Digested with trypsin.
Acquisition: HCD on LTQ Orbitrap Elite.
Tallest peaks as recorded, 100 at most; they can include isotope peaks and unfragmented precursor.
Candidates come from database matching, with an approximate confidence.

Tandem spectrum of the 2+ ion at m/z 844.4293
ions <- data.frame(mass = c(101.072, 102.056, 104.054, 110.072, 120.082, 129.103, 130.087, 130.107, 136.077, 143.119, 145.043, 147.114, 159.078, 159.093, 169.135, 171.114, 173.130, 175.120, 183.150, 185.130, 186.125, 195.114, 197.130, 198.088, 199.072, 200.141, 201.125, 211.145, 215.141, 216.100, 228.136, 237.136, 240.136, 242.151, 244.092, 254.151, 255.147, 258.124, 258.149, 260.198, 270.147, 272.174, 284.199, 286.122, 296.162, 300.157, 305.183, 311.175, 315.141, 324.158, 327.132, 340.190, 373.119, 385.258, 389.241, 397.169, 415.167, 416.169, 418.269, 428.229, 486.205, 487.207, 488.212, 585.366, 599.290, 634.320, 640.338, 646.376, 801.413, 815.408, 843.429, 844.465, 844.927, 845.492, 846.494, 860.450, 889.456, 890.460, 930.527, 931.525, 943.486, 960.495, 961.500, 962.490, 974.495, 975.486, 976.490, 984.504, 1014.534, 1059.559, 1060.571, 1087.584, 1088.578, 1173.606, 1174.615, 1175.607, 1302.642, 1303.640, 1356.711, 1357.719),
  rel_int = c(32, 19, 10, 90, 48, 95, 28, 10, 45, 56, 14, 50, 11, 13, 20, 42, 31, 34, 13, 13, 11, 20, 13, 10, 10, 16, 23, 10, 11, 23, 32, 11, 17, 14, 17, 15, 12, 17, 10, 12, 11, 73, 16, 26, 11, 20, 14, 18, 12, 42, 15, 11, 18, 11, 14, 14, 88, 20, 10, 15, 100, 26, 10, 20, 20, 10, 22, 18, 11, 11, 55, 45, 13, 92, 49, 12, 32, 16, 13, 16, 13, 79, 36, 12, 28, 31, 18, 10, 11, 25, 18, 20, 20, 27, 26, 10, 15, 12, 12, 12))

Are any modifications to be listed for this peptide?
No, nothing to report.

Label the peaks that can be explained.
175.120 [y1 +R] | 272.174 [y2 +P] | 385.258 [y3 +I] | 646.376 [y5 +FN] | 889.456 [y7 +NE] | 960.495 [y8 +A] | 1059.559 [y9 +V] | 1173.606 [y10 +N] | 1302.642 [y11 +E] | 171.114 [b2 +GI] | 255.147 [y2-NH3] | 254.151 [b3-H2O] | 143.119 [a2] | 102.056 [imm E] | 120.082 [imm F] | 890.460 [y7 13C] | 961.500 [y8 13C] | 1060.571 [y9 13C] | 1174.615 [y10 13C] | 1303.640 [y11 13C]

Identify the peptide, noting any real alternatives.
GITNENVANEFNIPR
P(correct): 99%

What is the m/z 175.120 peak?
It is y1 at m/z 175.120: the last residue (R), charge 1+.

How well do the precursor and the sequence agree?
A theoretical m/z of 844.4236 puts the error at +6.8 ppm.